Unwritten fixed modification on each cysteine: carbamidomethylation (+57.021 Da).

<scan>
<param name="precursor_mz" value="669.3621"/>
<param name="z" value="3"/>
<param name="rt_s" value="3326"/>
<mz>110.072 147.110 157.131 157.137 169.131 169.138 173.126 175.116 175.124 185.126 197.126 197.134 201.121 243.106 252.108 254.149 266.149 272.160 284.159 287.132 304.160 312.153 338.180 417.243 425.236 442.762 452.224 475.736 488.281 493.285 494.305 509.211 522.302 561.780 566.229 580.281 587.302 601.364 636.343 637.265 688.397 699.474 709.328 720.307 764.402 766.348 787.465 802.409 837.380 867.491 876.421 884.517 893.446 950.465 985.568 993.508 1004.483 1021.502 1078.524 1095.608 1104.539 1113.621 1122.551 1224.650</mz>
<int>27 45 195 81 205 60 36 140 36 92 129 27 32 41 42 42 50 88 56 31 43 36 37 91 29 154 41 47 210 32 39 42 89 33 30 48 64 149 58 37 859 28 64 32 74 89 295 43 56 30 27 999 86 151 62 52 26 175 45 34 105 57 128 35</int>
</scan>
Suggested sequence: ALSIHNQEGATPVSLALER
How sure: 99%
Could also be: none in contention
Mods: none
Elemental formula: C86H144N26O29
Monoisotopic mass: 2005.0593 Da
Error: +2.6 ppm
Protein match: A-kinase anchor protein 13 (AKAP13, Q12802)
Residues: 192-210
Precursor neutral mass: 2005.064 Da
Assigned peaks:
884.517: y(8)
688.397: y(6)
787.465: y(7)
488.281: y(4)
157.131: a(2)
1021.502: b(10)
442.762: y(8)^2
950.465: b(9)
601.364: y(5)
175.116: y(1)
197.126: PV internal
1122.551: b(11)
1104.539: b(11)-18
185.126: b(2)
417.243: y(3)
522.302: b(5)
272.160: b(3)
893.446: b(8)
764.402: b(7)
985.568: y(9)
636.343: b(6)
1113.621: y(11)
284.159: PVS internal
993.508: a(10)
266.149: PVS-18 internal
475.736: b(9)^2
304.160: y(2)
802.409: y(15)-18^2
509.211: HNQE internal
252.108: HN internal
254.149: b(3)-18
243.106: NQ internal
452.224: SIHN internal
494.305: a(5)
338.180: SIH internal
1224.650: y(12)-18
1095.608: y(11)-18
561.780: b(11)^2
493.285: y(9)^2
201.121: LS internal
287.132: y(2)-17
867.491: y(8)-17
876.421: b(8)-17
110.072: H immonium
1004.483: b(10)-17

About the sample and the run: The sample derives from Homo sapiens. Conditions of this sample: clinical group: histologically normal; time: adult; material: CD8+ T cells; extract: basic reversed-phase peptide fractionation; method: basic reversed-phase fractionation, LTQ Orbitrap Elite; fraction: 16. Precursors were fragmented using HCD.